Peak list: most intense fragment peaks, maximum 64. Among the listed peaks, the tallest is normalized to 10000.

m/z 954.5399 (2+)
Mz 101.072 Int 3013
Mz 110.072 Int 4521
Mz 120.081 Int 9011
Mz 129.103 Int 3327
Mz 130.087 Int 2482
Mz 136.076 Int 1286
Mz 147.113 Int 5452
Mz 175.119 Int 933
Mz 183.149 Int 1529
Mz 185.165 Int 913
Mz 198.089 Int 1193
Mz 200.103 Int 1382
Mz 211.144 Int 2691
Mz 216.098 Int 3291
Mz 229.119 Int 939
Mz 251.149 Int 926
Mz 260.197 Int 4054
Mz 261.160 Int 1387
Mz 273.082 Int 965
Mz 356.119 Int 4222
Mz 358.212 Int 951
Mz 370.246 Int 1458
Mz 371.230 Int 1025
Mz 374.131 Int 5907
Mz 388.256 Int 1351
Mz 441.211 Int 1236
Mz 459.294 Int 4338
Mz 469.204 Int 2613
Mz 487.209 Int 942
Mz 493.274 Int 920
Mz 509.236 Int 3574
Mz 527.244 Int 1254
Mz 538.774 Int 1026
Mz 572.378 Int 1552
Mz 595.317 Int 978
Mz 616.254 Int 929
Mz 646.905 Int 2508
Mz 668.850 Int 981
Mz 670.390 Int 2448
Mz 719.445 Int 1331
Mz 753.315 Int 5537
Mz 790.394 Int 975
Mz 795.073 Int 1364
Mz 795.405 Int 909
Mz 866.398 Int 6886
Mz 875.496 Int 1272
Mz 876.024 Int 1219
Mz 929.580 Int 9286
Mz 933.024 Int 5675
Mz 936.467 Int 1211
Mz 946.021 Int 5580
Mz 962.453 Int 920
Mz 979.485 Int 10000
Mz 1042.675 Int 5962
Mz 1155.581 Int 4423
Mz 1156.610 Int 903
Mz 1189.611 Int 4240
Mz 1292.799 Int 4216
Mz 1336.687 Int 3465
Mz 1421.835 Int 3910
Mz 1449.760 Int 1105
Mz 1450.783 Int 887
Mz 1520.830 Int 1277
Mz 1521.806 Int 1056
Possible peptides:
1) (carb)-DNTIEHLLPLFLAQLK (99%)
Modifications: carbamylation on the N-terminus
Explained intensity: 83%
Bond coverage: 14 of 15
From protein: Serine/threonine-protein phosphatase 2A 65 kDa regulatory subunit A alpha isoform (PPP2R1A, P30153)
Protein positions: 359-374
Taxon: Homo sapiens
Marked peaks: b8+ 979.485; y8+ 929.580; F immonium 120.081; b7+ 866.398; y9+ 1042.675; b3+ 374.131; precursor-NH3++ 946.021; b6+ 753.315; y1+ 147.113; H immonium 110.072; y4+ 459.294; b10+ 1189.611; b3-H2O+ 356.119; y11+ 1292.799; y2+ 260.197; y12+ 1421.835; b11+ 1336.687; y1-H2O+ 129.103; internal NT 216.098; Q immonium 101.072; internal LP 211.144; b4-H2O+ 469.204; y11++ 646.905; y1-NH3+ 130.087; internal PLFLAQ 670.390; y5+ 572.378; internal LP-CO 183.149; y3-H2O+ 370.246; internal LF 261.160; internal AQ 200.103; y3+ 388.256; y6+ 719.445; b13+ 1520.830; internal NT-H2O 198.089; b12+ 1449.760; b9++ 538.774; y3-NH3+ 371.230; b11++ 668.850; b10++ 595.317; b2+ 273.082; internal PLF 358.212; b4+ 487.209; b5+ 616.254; internal HL 251.149; internal IEHL 493.274; b8-NH3+ 962.453

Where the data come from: Sample source (organism): Homo sapiens. The sample: material: cell line; strain: IGROV1CP. The peptides come from proteins digested with trypsin. The peptide ions were fragmented by HCD.